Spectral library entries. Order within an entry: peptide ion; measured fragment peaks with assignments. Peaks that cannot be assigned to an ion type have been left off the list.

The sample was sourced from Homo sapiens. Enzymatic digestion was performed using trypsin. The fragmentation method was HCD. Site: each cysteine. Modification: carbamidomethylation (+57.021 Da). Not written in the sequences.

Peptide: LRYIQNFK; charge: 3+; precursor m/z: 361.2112
101.071	263	immonium Q
120.081	492	immonium F
129.102	392	y1-H2O
130.086	177	y1-NH3
136.076	467	immonium Y
147.113	548	y1
217.132	75	b3^2
234.124	236	int(NF-CO)
243.109	103	int(QN)
253.166	539	b2-NH3
262.120	41	int(NF)
270.193	774	b2
276.173	62	y2-H2O
294.181	425	y2
390.181	41	int(QNF)
391.199	129	y3-NH3
405.262	789	a3
408.225	409	y3
433.256	929	b3
476.257	400	y7-NH3^2
484.770	274	y7^2
519.257	999	y4-NH3
536.282	324	y4
546.341	475	b4
674.397	77	b5
Probability correct: 0.99

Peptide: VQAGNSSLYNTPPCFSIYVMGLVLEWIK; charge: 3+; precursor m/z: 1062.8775
120.081	270	immonium F
129.102	185	y1-H2O
130.087	263	y1-NH3
136.076	431	immonium Y
147.113	418	y1
159.092	250	immonium W
201.123	91	int(SL)
228.135	323	b2
235.144	133	int(YV-CO)
260.197	311	y2
263.139	114	int(YV)
299.172	137	b3
316.130	95	int(EW)
355.144	195	int(PPC)
411.201	104	int(LEW-H2O)
429.212	149	int(LEW)
446.277	507	y3
470.240	85	b5
502.210	161	int(PPCF)
557.305	89	y4-H2O
575.321	528	y4
589.243	219	int(PPCFS)
688.405	424	y5
702.328	175	int(PPCFSI)
739.377	127	b8-H2O
740.361	195	b8-NH3
757.384	184	b8
787.476	356	y6
900.562	193	y7
903.420	131	b9-NH3
920.445	139	b9
957.578	999	y8
1017.475	91	b10-NH3
1026.542	822	y17^2
1034.489	152	b10
1088.620	672	y9
1117.526	203	b11-H2O
1118.522	280	b11-NH3
1135.539	508	b11
1187.688	380	y10
1350.752	398	y11
Probability correct: 0.99

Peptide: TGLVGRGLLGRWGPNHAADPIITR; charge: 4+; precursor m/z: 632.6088
110.072	248	immonium H
159.077	23	b2
175.120	61	y1
183.150	49	int(PI-CO)
211.145	46	int(PI)
259.141	18	y2-NH3
272.162	39	b3
276.168	26	y2
300.199	43	y5^2
324.230	21	int(PII)
372.225	21	y3-NH3
389.253	78	y3
395.170	17	int(HAAD)
502.338	48	y4
540.838	33	b11^2
557.981	89	b16^3
581.661	33	b17^3
581.994	54	b17^3 13C
582.358	31	y5-NH3
599.391	999	y5
605.339	13	b18^3
643.683	88	b19^3
662.390	40	b13^2
710.911	16	b14^2
714.418	85	y6
752.756	17	y21^3
758.935	22	b15-H2O^2
759.429	28	b15-NH3^2
759.930	39	b15-NH3^2 13C
767.938	653	b15^2
785.455	161	y7
827.957	40	b16-NH3^2
828.455	51	b16-NH3^2 13C
836.467	64	b16^2
856.493	75	y8
956.502	14	b19-NH3^2
965.019	45	b19^2
965.521	63	b19^2 13C
Probability correct: 0.99